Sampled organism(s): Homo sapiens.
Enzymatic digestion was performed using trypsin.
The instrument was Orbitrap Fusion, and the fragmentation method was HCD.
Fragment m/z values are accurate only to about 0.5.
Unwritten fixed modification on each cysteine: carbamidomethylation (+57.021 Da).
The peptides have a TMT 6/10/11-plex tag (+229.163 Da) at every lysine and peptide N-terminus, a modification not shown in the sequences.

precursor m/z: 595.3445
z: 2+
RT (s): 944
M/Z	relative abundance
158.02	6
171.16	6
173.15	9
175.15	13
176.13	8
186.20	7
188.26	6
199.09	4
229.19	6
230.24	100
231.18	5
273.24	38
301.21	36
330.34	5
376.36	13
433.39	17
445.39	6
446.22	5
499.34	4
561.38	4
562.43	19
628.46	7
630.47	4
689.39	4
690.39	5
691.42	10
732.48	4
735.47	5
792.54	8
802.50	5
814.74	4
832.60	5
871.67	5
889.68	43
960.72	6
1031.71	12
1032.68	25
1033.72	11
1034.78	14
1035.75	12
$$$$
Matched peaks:
ion	m/z
y1 +K	376.36
y2 +G	433.39
y3 +E	562.43
y4 +E	691.42
y5 +T	792.54
y6 +P	889.68
y6++	445.39
b1 +A	301.21
b3 +PT	499.34
b4 +E	628.46
y6-H2O	871.67
a1	273.24
Interpretation: APTEEGK
Certainty: 99%
Modified residues: only the fixed ones | Error: -1.0 ppm | Share of listed intensity explained: 41% | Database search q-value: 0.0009 | Order not fixed by the main ion series: none